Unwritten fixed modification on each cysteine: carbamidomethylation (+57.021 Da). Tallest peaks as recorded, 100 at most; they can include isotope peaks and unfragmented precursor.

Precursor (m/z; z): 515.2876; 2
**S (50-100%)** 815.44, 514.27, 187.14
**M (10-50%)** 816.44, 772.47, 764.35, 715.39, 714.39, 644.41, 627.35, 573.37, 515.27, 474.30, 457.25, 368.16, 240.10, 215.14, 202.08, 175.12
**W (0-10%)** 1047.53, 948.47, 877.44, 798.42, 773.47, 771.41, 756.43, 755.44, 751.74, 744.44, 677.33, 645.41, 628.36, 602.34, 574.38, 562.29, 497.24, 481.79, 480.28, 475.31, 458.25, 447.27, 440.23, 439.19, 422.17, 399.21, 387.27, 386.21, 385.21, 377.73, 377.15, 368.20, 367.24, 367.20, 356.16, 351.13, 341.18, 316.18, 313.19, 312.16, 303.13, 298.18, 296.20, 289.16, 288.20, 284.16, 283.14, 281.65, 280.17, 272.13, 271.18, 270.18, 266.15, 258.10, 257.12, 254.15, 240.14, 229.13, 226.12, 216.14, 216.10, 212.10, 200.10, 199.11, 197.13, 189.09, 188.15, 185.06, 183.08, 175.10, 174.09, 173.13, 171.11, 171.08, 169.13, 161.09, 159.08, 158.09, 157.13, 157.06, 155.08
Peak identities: y_1 175.12 | y_2 289.16 | y_4 457.25 | y_6 627.35 | y_7 714.39 | y_8 815.44 | b_2 215.14 | b_3 316.18 | y_1-NH3 158.09 | y_2-NH3 272.13 | y_4-NH3 440.23 | y_5-NH3 497.24 | y_8-NH3 798.42 | y_8-H2O 2+ 399.21 | b_2-H2O 197.13 | b_3-H2O 298.18 | b_4-H2O 385.21 | a_2 187.14 | internal GP 155.08 | internal TS-CO 161.09 | internal TS-H2O 171.08 | internal IG 171.11 | internal TS 189.09 | internal GPA 226.12 | internal PAN 283.14 | a_2 isotope 188.15 | b_2 isotope 216.14 | b_4-H2O isotope 386.21 | y_4 isotope 458.25 | y_6 isotope 628.36 | y_7 isotope 715.39 | y_8 isotope 816.44
Sequence: TLTSIGPANR
Posterior probability: 0.99
Could also be: nothing close
Modified residues: none | Formula: C43H76N14O15 | Theoretical neutral mass: 1028.5615 Da | Mass error: -0.8 ppm | Share of listed intensity explained: 53% | Bond coverage: 6 of 9 | Organism: Pseudomonas aeruginosa | Precursor neutral mass: 1028.561 Da
Probably co-isolated: SNTPVVAISDDGSKR [z=3] - b_2 202.08 | b_3 303.13 | y_4 447.27 | y_5 562.29 | y_7 764.35 | y_8 877.44 | y_9 948.47 | y_10 1047.53

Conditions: The sample was prepared from Pseudomonas aeruginosa PAO1. Experimental condition: material: cells; medium: M9 minimal medium; time: 16 h (mid-log phase). Cleaved with trypsin. These spectra were measured on Q Exactive.